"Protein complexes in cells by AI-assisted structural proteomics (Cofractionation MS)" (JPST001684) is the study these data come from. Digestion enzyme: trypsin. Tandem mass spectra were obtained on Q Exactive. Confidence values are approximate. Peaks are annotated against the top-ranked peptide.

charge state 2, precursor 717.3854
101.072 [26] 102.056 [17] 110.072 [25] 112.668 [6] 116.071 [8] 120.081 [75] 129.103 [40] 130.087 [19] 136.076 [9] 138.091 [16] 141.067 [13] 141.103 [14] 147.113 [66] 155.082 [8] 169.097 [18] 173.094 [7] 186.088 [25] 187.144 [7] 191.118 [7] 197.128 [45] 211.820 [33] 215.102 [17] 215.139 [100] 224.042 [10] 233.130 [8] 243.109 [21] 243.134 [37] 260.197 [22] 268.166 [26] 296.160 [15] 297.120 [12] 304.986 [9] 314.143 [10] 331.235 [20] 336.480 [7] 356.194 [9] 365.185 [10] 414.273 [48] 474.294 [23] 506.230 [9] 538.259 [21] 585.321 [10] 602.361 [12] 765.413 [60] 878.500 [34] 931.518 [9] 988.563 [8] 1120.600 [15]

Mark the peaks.
y1 147.113, y2 260.197, y3 331.235, y4 474.294, y6 765.413, y7 878.500, y9 1120.600, b2 243.134, y1-H2O 129.103, y1-NH3 130.087, y5-NH3 585.321, b3-H2O 296.160, b5-H2O 538.259, a1 102.056, a2 215.139, int(AN) 186.088, int(E[+14.0157]A) 215.102, int(NQ) 243.109, int(NQI) 356.194, imm(Q) 101.072, imm(Y) 136.076

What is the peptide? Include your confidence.
ELANQIYQE[+14.0157]ALK
P(correct): 90%
Runners-up: nothing close

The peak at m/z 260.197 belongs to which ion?
That's y2 at m/z 260.197, in other words the last 2 residues (LK), charge 1+.

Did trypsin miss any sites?
Zero.